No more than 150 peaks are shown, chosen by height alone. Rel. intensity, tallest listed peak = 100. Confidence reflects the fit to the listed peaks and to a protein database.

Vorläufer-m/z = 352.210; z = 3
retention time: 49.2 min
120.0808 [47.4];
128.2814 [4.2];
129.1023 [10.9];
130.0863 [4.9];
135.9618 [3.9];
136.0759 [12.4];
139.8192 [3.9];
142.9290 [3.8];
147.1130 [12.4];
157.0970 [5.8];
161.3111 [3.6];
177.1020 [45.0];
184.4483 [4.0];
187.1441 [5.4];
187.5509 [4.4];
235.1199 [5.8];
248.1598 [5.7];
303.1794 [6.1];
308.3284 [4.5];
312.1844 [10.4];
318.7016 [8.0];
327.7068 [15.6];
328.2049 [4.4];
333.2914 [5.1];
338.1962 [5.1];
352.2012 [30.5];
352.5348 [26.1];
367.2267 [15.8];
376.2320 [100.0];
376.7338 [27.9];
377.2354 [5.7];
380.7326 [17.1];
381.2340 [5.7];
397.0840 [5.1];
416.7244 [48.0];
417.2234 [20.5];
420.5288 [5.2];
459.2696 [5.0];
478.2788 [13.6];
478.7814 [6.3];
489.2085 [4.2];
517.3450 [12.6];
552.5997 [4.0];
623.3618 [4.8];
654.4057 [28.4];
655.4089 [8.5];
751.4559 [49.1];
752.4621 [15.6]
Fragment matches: 120.0808 -> Imm-F; 129.1023 -> a2; 130.0863 -> y1-NH3; 147.1130 -> y1; 157.0970 -> b2; 235.1199 -> int PH; 248.1598 -> y2; 318.7016 -> y5-H2O²⁺; 327.7068 -> y5²⁺; 328.2049 -> y5²⁺ 13C; 367.2267 -> y6-H2O²⁺; 376.2320 -> y6²⁺; 376.7338 -> y6²⁺ 13C; 377.2354 -> y6²⁺ 13C2; 478.2788 -> y8²⁺; 478.7814 -> y8²⁺ 13C; 517.3450 -> y4; 654.4057 -> y5; 655.4089 -> y5 13C; 751.4559 -> y6; 752.4621 -> y6 13C
Proposed peptide: VGFPHRLTK
Posterior probability: 0.99
Other possibilities: none
Modifications: none; Monoisotopic mass: 1053.6083 Da; Bond coverage: 7 of 8; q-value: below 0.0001; Protein match: 60S ribosomal protein L11 (LOC113492822, A0A7E5VDC1); Residues: 166-174; Precursor neutral mass: 1053.608 Da; Order taken from the database: R6-L7

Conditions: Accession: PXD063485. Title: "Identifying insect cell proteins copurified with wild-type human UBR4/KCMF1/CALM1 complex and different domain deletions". Organism: Trichoplusia ni. Sample details: strain: High Five cells; material: purified recombinant human UBR4/KCMF1/CALM1 complex with copurified insect proteins; extract: HisTrap affinity and size-exclusion purification. Proteins were subjected to digestion with trypsin. Spectra from Orbitrap Exploris 480, fragmentation method HCD.